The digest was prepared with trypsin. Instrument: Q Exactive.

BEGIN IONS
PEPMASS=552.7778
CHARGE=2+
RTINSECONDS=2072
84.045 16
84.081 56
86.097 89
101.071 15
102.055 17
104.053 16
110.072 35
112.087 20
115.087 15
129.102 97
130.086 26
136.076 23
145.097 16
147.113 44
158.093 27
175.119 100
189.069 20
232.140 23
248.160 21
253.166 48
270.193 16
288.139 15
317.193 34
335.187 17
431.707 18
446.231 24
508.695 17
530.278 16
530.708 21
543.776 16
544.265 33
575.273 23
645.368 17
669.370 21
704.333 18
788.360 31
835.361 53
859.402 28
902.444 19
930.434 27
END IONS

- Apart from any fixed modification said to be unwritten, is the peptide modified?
  No reportable modification.

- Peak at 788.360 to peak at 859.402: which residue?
  The spacing of 71.042 matches alanine (A), whose residue mass is 71.037.

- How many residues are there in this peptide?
  9 residues long.

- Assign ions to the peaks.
  175.119	y1+ +R
317.193	y3+ +AA
446.231	y4+ +E
575.273	y5+ +E
288.139	y5++
704.333	y6+ +E
835.361	y7+ +M
270.193	b2+ +LR
530.278	b4+ +ME
788.360	b6+ +EE
859.402	b7+ +A
930.434	b8+ +A
158.093	y1-NH3+
253.166	b2-NH3+
902.444	a8+
543.776	p-H2O++
544.265	p-NH3++
84.045	Imm-E-H2O
86.097	Imm-L/I
102.055	Imm-E
104.053	Imm-M
112.087	Imm-R-NH3

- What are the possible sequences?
    LRMEEEAAR [99%]

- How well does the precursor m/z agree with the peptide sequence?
  Against the calculated m/z of 552.7769, the error is +1.5 ppm.

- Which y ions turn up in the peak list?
  y1, y3, y4, y5, y6 and y7.